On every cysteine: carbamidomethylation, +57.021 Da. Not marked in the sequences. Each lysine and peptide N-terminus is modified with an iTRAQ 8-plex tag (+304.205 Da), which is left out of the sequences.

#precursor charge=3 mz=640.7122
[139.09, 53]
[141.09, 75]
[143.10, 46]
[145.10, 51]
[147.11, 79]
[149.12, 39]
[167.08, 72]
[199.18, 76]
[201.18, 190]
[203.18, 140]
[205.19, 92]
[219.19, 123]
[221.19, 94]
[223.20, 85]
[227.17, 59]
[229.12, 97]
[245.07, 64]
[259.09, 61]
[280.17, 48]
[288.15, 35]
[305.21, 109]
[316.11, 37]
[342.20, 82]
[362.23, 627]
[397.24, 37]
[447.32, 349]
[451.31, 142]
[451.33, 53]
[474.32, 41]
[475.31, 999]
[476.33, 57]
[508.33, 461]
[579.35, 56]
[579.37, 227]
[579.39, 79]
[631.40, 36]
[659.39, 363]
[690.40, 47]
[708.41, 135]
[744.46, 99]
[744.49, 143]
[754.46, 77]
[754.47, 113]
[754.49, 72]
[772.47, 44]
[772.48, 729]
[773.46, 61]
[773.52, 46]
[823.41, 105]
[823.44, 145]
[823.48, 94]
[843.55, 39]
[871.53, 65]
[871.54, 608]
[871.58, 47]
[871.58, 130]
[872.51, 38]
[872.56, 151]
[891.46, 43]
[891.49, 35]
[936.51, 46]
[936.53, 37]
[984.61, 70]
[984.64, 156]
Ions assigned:
y1 451.31
y2 508.33
y3 579.37
y4 708.41
y5 823.44
y6 936.53
b1 362.23
b2 475.31
b4 659.39
b5 772.48
b6 871.54
b7 984.64
y4-H2O 690.40
b5-H2O 754.47
a2 447.32
a4 631.40
a5 744.49
a6 843.55
LL-CO internal 199.18
LL internal 227.17
DE internal 245.07
DEA internal 316.11
LLD internal 342.20
cleaved tag 305.21
Interpretation: GIPSLVLLDEAGK
Probability correct: 99%
Modified residues: only the fixed ones
Molecular formula: C73[13C]14H150N20[15N]2O25
Calculated monoisotopic mass: 1919.1553 Da
Intensity explained: 66%
Cleavages seen: 11 of 12
Precursor neutral mass: 1919.115 Da
Stretches of unproven order: P3-S4

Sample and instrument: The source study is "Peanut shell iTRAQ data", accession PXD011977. Taxon: Arachis hypogaea. The sample: run type: fraction series; material: shell; extract: high-pH reversed-phase peptide fraction; itraq channels: mixed treatment conditions. Protease: trypsin. The instrument used was TripleTOF 5600.